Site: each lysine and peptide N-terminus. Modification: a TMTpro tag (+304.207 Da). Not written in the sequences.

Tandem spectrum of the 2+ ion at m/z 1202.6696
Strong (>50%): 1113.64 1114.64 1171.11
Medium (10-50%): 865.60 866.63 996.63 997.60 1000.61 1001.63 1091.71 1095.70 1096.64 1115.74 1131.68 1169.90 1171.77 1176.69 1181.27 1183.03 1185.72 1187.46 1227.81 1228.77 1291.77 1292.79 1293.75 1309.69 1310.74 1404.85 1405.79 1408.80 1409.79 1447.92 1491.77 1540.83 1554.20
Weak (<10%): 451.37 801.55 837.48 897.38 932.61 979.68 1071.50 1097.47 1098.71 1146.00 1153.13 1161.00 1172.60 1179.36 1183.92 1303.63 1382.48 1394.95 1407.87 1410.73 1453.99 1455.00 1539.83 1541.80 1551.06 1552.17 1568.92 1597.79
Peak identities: y1 (451.37), b4 (837.48), y5 (865.60), y5 M+1 (866.63), y6 (996.63), y6 M+1 (997.60), b5 (1000.61), b5 M+1 (1001.63), y7 (1095.70), b6 (1113.64), y9 (1291.77), b8-NH3 (1292.79), b8-NH3 M+1 (1293.75), b8 (1309.69), y10 (1404.85), y10 M+1 (1405.79), b9 (1408.80), b10 (1539.83), a11 (1568.92)
Rank 1: EFQQYLPVVMGPLM(+15.99)K, 0.98
PTMs: oxidation on M14
Formula: C99[13C]14H180N20[15N]4O28S2
Monoisotopic mass: 2403.3191 Da
Mass error: +2.3 ppm
Matched intensity: 36%
Bonds covered: 7 of 14
Observed mass: 2403.325 Da

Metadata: Sample: Homo sapiens. Sample details: strain: HEK293T; material: cultured cells; extract: AHA-labelled newly synthesized proteins, streptavidin enrichment. The proteins underwent trypsin digestion. Setup: Orbitrap Fusion Lumos, CID. Fragment masses are of low resolution, good to about 0.5 m/z.